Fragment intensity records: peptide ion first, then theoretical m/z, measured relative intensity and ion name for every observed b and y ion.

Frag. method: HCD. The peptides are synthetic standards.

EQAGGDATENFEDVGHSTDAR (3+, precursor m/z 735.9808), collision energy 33
175.119;96 [y1] 246.156;1000 [y2] 258.108;333 [b2] 329.146;57 [b3] 343.664;48 [y6++] 361.183;64 [y3] 421.709;54 [y8++] 462.231;103 [y4]
479.223;43 [y9++] 543.744;55 [y10++] 549.263;320 [y5] 558.215;9 [b6] 617.278;90 [y11++] 629.253;8 [b7] 674.300;170 [y12++] 686.322;198 [y6]
730.300;70 [b8] 738.821;153 [y13++] 743.343;592 [y7] 789.345;206 [y14++] 824.864;132 [y15++] 842.411;301 [y8] 882.377;53 [y16++] 910.888;60 [y17++]
939.398;120 [y18++] 957.438;245 [y9] 974.917;117 [y19++] 1086.481;234 [y10] 1233.549;142 [y11] 1347.592;148 [y12] 1476.635;73 [y13] 1577.683;33 [y14]

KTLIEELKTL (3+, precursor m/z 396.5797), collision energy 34
132.102;226 [y1] 230.150;225 [b2] 233.150;192 [y2] 237.668;39 [y4++] 293.184;9 [b5++] 343.234;1000 [b3] 357.705;23 [b6++] 361.245;525 [y3]
456.318;536 [b4] 474.329;215 [y4] 585.361;225 [b5] 603.371;115 [y5] 714.403;128 [b6] 732.414;45 [y6] 827.487;24 [b7]

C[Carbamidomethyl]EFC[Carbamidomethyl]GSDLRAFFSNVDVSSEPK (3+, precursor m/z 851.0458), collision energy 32
147.113;372 [y1] 244.166;1000 [y2] 290.081;951 [b2] 437.149;418 [b3] 547.272;227 [y5] 646.341;175 [y6] 761.368;327 [y7] 848.439;624 [y15++]
905.952;187 [y16++] 977.979;377 [y18++] 1057.994;235 [y19++] 1061.511;190 [y10] 1131.528;329 [y20++]

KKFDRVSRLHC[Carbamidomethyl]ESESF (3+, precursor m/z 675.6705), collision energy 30
129.102;306 [b2++] 166.086;721 [y1] 253.118;547 [y2] 257.197;16 [b2] 509.301;18 [b8++] 519.293;30 [b4] 634.373;142 [b10++] 714.388;35 [b11++]
753.860;62 [y12++] 778.909;194 [b12++] 811.373;32 [y13++] 822.425;85 [b13++] 884.907;309 [y14++] 886.947;1000 [b14++] 930.463;383 [b15++] 948.955;304 [y15++]

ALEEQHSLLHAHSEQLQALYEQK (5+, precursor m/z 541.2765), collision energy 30
147.113;82 [y1] 185.128;377 [b2] 275.171;260 [y2] 284.142;69 [y4++] 314.171;37 [b3] 340.684;94 [y5++] 376.203;13 [y6++] 398.185;7 [b7++]
404.214;206 [y3] 440.232;14 [y7++] 443.214;18 [b4] 485.244;12 [b13+++] 528.258;122 [b14+++] 561.281;8 [y14+++] 567.277;1000 [y4] 570.945;717 [b15+++]
571.272;693 [b5] 579.799;19 [b10++] 608.639;101 [b16+++] 615.317;28 [b11++] 651.326;81 [b17+++] 675.005;42 [b18+++] 680.361;407 [y5] 683.847;68 [b12++]
708.331;79 [b6] 727.363;58 [b13++] 751.398;672 [y6] 791.884;301 [b14++] 795.363;18 [b7] 855.913;631 [b15++] 879.457;83 [y7] 908.447;22 [b8]
912.455;158 [b16++] 976.485;52 [b17++] 1012.003;17 [b18++] 1021.531;24 [b9] 1158.590;14 [b10] 1229.627;19 [b11]

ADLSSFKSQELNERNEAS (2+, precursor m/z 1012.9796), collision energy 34
106.050;9 [y1] 177.087;10 [y2] 187.071;85 [b2] 300.155;226 [b3] 387.187;104 [b4] 474.219;53 [b5] 576.274;223 [y5] 621.288;50 [b6]
702.839;151 [y12++] 705.316;107 [y6] 749.383;25 [b7] 776.374;67 [y13++] 803.397;24 [b14++] 819.359;241 [y7] 819.890;68 [y14++] 836.415;88 [b8]
860.418;22 [b15++] 863.406;72 [y15++] 919.948;129 [y16++] 924.940;83 [b16++] 932.443;280 [y8] 960.458;45 [b17++] 964.473;29 [b9] 977.461;11 [y17++]
1061.486;251 [y9] 1093.516;33 [b10] 1189.544;280 [y10] 1206.600;12 [b11] 1276.576;1000 [y11] 1320.643;9 [b12] 1404.671;343 [y12] 1551.740;120 [y13]
1638.772;106 [y14] 1725.804;68 [y15]

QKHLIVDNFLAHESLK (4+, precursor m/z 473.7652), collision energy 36
147.113;554 [y1] 254.156;42 [b4++] 257.161;60 [b2] 260.197;94 [y2] 307.169;295 [y5++] 342.687;135 [y6++] 347.229;321 [y3] 394.220;137 [b3]
399.229;46 [y7++] 472.764;134 [y8++] 476.271;437 [y4] 507.304;196 [b4] 529.785;46 [y9++] 587.299;131 [y10++] 613.330;596 [y5] 636.833;46 [y11++]
684.367;1000 [y6] 797.452;423 [y7] 834.483;42 [b7] 944.520;145 [y8] 1058.563;49 [y9] 1173.590;55 [y10]

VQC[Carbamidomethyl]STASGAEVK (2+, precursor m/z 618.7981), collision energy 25
147.113;95 [y1] 228.134;672 [b2] 246.181;62 [y2] 388.165;142 [b3] 503.282;95 [y5] 505.235;90 [y10++] 569.264;230 [y11++] 590.314;88 [y6]
661.352;155 [y7] 762.399;76 [y8] 849.431;196 [y9] 991.415;45 [b10] 1009.462;1000 [y10]

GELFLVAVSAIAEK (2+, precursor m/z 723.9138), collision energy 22
147.113;43 [y1] 187.071;84 [b2] 276.155;45 [y2] 300.155;317 [b3] 347.193;171 [y3] 447.224;238 [b4] 460.277;77 [y4] 500.806;8 [y10++]
531.314;176 [y5] 560.308;390 [b5] 574.340;46 [y11++] 618.346;384 [y6] 630.882;68 [y12++] 659.376;422 [b6] 717.414;434 [y7] 730.413;245 [b7]
788.451;1000 [y8] 829.482;197 [b8] 887.520;886 [y9] 916.514;84 [b9] 987.551;27 [b10] 1000.604;553 [y10] 1100.635;79 [b11] 1147.672;275 [y11]
1171.672;24 [b12] 1260.756;34 [y12] 1300.715;9 [b13]

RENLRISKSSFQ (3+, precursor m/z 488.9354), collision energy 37
147.076;1000 [y1] 286.151;46 [b2] 294.145;133 [y2] 335.193;193 [b5++] 391.735;35 [b6++] 400.194;122 [b3] 435.251;212 [b7++] 499.299;349 [b8++]
513.278;84 [b4] 542.815;129 [b9++] 586.331;329 [b10++] 659.865;256 [b11++] 669.379;81 [b5] 869.495;85 [b7]

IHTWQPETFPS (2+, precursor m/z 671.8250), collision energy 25
203.103;1000 [y2] 251.150;31 [b2] 350.171;108 [y3] 352.198;18 [b3] 446.719;12 [b7++] 451.219;9 [y4] 497.243;53 [b8++] 538.277;17 [b4]
570.777;14 [b9++] 619.304;19 [b10++] 666.336;237 [b5] 677.314;115 [y6] 805.373;4 [y7] 892.431;47 [b7] 993.479;92 [b8] 1140.547;500 [b9]